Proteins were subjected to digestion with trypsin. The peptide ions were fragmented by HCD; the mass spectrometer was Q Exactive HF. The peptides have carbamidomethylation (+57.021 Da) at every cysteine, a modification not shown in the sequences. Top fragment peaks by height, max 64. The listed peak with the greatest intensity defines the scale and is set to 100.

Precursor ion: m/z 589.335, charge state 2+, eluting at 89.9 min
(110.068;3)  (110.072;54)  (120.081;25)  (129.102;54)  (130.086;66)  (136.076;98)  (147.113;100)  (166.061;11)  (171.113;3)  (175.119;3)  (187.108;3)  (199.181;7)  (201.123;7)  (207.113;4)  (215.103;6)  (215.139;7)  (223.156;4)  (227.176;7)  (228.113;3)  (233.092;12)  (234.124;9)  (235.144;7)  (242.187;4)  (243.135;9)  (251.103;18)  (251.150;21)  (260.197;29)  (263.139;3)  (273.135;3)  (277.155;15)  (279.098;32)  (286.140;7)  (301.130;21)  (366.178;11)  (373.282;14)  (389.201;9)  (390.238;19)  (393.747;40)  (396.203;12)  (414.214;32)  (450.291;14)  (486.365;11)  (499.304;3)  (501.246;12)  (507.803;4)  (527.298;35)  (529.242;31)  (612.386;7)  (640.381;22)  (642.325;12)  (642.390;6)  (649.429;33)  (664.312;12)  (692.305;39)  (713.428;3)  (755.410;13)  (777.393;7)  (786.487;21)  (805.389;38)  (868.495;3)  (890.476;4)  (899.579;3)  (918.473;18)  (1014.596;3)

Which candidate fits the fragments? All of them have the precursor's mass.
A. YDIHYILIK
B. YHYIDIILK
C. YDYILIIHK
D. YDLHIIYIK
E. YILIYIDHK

A
Tally of matched b and y ions: 16 for A, 10 for B, 6 for C, 14 for D and 5 for E.

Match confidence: high
Interpreted peaks: 110.072: imm H; 129.102: y1-H2O; 130.086: y1-NH3; 136.076: imm Y; 147.113: y1; 199.181: IL-CO internal; 223.156: IH-CO internal; 227.176: IL internal; 242.187: y2-H2O; 251.103: a2; 251.150: IH internal; 260.197: y2; 273.135: HY-CO internal; 277.155: YI internal; 279.098: b2; 301.130: HY internal; 366.178: DIH internal; 373.282: y3; 390.238: YIL internal; 393.747: y6^2; 414.214: IHY internal; 450.291: y7^2; 486.365: y4; 501.246: a4; 507.803: y8^2; 527.298: IHYI internal; 529.242: b4; 649.429: y5; 664.312: a5; 692.305: b5; 777.393: a6; 786.487: y6; 805.389: b6; 890.476: a7; 899.579: y7; 918.473: b7; 1014.596: y8